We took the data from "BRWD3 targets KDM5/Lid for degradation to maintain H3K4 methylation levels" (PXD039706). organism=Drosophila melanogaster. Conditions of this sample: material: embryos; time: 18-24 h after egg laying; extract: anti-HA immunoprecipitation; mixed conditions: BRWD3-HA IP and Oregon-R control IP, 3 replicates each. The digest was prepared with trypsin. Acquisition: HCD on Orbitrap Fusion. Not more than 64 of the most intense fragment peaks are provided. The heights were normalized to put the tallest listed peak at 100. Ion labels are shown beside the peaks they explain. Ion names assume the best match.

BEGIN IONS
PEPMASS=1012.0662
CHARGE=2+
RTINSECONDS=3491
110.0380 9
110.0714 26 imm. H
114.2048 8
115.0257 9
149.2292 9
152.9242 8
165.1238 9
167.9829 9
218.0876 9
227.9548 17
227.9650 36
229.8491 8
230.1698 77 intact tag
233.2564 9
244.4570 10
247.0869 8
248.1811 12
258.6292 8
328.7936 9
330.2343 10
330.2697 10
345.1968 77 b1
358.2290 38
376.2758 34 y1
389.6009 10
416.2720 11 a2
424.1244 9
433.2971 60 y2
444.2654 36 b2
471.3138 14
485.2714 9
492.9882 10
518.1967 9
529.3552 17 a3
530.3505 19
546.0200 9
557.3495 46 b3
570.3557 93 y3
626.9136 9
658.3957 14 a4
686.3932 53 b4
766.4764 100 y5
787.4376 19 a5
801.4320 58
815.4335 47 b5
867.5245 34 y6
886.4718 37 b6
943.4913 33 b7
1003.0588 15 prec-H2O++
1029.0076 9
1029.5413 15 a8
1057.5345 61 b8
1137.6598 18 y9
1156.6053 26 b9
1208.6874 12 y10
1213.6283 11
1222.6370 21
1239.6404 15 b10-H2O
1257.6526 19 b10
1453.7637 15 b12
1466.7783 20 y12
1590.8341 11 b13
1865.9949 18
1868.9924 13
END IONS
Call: [TMT6plex]-DVLEEAGNVTPVHGK[TMT6plex]
Confidence: 0.99
Modified residues: a TMT 6/10/11-plex tag on the N-terminus and a TMT 6/10/11-plex tag on K15
Formula: C83[13C]8H149N21[15N]2O28
Share of listed intensity explained: 69%
Bonds covered: 13 of 14
Neutral mass: 2022.118 Da